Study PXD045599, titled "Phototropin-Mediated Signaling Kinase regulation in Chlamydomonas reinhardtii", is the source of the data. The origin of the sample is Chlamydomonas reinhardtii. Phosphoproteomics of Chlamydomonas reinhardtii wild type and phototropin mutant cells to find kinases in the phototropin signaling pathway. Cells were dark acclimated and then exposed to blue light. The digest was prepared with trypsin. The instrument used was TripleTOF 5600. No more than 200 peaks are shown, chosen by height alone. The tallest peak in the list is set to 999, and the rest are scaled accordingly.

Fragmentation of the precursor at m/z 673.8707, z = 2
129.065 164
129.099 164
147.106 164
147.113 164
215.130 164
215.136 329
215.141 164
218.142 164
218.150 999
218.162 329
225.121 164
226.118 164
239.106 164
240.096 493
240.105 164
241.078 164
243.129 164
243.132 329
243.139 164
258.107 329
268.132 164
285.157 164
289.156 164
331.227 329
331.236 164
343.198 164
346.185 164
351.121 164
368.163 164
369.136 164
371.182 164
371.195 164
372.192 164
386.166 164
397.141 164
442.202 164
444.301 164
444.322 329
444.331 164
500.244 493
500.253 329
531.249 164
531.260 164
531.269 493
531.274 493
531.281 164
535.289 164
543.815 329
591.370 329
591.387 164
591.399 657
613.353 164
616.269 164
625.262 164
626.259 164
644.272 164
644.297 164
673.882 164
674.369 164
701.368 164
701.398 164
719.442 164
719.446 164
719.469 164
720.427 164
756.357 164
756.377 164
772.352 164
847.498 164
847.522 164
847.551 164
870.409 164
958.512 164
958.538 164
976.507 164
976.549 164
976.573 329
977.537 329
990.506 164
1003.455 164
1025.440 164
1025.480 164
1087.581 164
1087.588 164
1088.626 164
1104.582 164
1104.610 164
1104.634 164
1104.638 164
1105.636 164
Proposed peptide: LEQEQQFLIAK (0.99)
Error: +2.0 ppm
Intensity explained: 24%
Bond coverage: 9 of 10
From protein: ATP synthase delta chain, chloroplastic (ATPD, Q42687)
Species: Chlamydomonas reinhardtii
Measured neutral mass: 1345.727 Da
Order not fixed by the main ion series: L1-E2
Annotation: 147.11 is y1, 218.15 is y2, 331.24 is y3, 444.32 is y4, 591.39 is y5, 719.45 is y6, 847.50 is y7, 976.55 is y8, 1104.61 is y9, 243.13 is b2, 371.20 is b3, 500.24 is b4, 756.36 is b6, 958.54 is y8-H2O, 1087.58 is y9-NH3, 225.12 is b2-H2O, 215.14 is a2, 343.20 is a3, 386.17 is internal QEQ